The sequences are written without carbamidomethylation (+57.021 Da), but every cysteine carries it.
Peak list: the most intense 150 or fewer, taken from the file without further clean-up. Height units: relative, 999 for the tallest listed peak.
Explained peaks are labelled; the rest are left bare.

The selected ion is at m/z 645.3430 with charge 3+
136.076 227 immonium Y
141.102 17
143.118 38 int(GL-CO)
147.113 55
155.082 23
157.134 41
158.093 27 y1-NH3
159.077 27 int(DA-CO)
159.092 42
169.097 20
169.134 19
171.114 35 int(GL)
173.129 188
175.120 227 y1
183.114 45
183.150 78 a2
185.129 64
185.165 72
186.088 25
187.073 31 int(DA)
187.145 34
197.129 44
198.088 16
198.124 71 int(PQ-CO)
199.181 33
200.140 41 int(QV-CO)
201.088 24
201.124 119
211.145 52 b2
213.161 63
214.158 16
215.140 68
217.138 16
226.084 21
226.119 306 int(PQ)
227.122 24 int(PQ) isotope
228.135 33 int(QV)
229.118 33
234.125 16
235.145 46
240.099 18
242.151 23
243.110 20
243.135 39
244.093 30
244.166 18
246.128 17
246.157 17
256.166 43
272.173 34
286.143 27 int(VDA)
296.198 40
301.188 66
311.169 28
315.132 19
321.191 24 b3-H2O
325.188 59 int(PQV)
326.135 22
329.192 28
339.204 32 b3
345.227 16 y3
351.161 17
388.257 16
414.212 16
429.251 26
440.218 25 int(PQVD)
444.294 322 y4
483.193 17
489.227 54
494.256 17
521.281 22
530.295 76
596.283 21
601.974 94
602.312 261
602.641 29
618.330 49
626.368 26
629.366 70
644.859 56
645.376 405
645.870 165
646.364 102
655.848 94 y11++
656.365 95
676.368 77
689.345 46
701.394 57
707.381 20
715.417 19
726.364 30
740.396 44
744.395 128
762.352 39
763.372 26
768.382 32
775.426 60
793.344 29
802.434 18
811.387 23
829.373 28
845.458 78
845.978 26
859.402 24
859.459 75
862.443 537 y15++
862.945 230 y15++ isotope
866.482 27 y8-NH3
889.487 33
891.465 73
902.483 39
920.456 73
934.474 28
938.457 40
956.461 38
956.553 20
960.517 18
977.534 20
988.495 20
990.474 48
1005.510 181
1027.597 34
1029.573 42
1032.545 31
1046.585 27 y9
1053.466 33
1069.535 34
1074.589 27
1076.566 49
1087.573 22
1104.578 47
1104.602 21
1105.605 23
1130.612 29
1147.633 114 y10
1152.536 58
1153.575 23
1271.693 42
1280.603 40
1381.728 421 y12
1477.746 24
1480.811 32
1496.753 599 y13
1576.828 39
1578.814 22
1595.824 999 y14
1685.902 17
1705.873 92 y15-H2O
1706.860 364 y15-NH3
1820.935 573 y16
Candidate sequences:
#1 IPQVDAYTYARPDVGLR, probability 99%
Elemental formula: C87H136N24O26
Calculated mass: 1933.0058 Da
Error: +0.7 ppm
Backbone bonds with an ion: 11 of 16
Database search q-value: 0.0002
Source protein: Secreted protein (SRIMR7_30095, A0ABY3Z7W2)
Protein positions: 153-169
Precursor neutral mass: 1933.007 Da
Residues whose order the peaks leave open: Y9-D13, G15-L16

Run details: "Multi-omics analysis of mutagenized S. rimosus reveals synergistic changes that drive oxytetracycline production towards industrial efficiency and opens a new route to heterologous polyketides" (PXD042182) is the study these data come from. The sample was taken from Streptomyces rimosus subsp. rimosus. The digesting enzyme was trypsin. Tandem mass spectra were obtained on Q Exactive HF. Charge deconvolution was applied to those fragments whose charge was readable.